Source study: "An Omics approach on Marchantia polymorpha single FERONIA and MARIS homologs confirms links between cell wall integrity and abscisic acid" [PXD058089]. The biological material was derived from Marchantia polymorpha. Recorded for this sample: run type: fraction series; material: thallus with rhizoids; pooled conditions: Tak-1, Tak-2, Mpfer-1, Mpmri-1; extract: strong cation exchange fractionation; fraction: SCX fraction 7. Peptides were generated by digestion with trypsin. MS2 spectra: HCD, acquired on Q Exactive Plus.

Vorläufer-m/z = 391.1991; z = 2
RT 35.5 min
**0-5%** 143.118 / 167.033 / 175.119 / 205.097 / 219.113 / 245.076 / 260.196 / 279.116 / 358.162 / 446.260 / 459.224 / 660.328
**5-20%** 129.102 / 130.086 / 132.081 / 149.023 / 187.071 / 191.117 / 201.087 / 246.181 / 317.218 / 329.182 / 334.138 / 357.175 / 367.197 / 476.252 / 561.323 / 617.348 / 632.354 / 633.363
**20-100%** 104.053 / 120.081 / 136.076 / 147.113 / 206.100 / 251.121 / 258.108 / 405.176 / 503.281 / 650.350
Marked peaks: 147.11: y1 +K, 246.18: y2 +V, 317.22: y3 +A, 446.26: y4 +E, 503.28: y5 +G, 650.35: y6 +F, 279.12: b2 +MF, 129.10: y1-H2O, 130.09: y1-NH3, 251.12: a2, 187.07: internal GE, 201.09: internal EA, 205.10: internal FG, 258.11: internal GEA, 334.14: internal FGE, 357.18: internal GEAV, 405.18: internal FGEA, 104.05: M immonium, 120.08: F immonium
Candidates:
#1 MFGEAVK, 99%
Modified residues: none
Error: -0.5 ppm
Measured neutral mass: 780.384 Da